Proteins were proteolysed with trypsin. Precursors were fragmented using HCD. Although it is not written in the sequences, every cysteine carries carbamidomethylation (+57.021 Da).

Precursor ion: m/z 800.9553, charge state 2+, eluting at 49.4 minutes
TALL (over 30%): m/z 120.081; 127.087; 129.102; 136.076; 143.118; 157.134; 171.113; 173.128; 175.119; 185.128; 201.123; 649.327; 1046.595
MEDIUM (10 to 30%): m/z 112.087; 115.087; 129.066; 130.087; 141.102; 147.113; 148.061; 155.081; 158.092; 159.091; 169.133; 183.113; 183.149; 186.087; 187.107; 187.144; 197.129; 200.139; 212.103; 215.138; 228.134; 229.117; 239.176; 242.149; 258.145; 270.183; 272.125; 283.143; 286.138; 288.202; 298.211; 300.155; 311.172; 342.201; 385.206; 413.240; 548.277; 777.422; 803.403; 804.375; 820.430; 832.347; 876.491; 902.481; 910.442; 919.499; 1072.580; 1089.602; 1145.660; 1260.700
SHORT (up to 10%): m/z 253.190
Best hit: ALLDVGLVK(+43.01)TTTGNR, high
Chemical formula: C68H121N21O23
Calculated monoisotopic mass: 1599.8944 Da
Explained intensity: 34%
Bonds covered: 9 of 14
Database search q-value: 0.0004
Peak annotations: 157.13 [a2] | 185.13 [b2] | 175.12 [y1] | 649.33 [y6] | 1089.60 [y10] | 1072.58 [y10-NH3] | 413.24 [b4] | 158.09 [y1-NH3] | 272.13 [internal DVG] | 820.43 [y7] | 919.50 [y8] | 342.20 [internal LLD] | 803.40 [y7-NH3] | 548.28 [y5] | 112.09 [R-NH3 immonium] | 385.21 [internal LDVG] | 270.18 [internal VGL] | 298.21 [b3]